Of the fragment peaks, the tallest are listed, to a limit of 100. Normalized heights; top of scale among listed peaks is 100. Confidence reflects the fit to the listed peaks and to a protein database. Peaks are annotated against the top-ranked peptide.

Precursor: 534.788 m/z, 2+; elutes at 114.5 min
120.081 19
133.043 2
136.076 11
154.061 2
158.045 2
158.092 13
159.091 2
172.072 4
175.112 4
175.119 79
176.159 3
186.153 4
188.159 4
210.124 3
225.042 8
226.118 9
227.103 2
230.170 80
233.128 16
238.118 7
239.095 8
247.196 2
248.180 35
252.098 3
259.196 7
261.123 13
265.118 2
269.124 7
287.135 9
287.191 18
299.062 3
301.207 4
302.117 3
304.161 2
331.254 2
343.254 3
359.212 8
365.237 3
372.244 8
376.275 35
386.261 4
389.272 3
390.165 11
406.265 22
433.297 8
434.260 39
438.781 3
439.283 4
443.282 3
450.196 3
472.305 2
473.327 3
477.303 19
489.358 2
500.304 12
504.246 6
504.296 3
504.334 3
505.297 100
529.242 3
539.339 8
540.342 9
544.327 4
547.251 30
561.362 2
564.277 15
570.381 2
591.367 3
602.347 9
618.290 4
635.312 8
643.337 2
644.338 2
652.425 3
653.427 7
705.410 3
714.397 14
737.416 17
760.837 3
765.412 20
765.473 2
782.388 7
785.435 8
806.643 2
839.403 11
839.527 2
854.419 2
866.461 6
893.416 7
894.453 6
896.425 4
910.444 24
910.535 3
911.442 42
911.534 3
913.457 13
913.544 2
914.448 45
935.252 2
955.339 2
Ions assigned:
b3	505.297
intact tag	230.170
y1	175.119
b2	434.260
y4-NH3	547.251
a2	406.265
b5	765.412
imm. F	120.081
a3	477.303
b1	287.191
a5	737.416
internal PY-CO	233.128
y4	564.277
internal PY	261.123
y1-NH3	158.092
internal PYE	390.165
imm. Y	136.076
b4	602.347
y2-NH3	287.135
y5	635.312
a1	259.196
y6	782.388
a6	866.461
b6	894.453
y5-NH3	618.290
y3-NH3	450.196
y2	304.161
Candidate peptides: {"[+229.1629]-GFAPYER": 0.98}
Mods: a TMT 6/10/11-plex tag on the N-terminus | Chemical formula: C47[13C]4H74N11[15N]O13 | Matched intensity: 55% | Backbone bonds with an ion: 6 of 6 | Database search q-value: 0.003 | Peptide ends: one end was not made by the enzyme | Stretches of unproven order: none

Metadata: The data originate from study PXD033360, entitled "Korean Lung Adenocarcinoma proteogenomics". The sample was taken from Homo sapiens. Experimental condition: material: lung tissue; clinical group: never-smoker lung adenocarcinoma without EGFR or ALK alteration; extract: tryptic peptides, high-pH reversed-phase fraction, global proteome; fraction: 17. Cleaved with trypsin. Tandem mass spectra were obtained on Q Exactive by means of HCD fragmentation.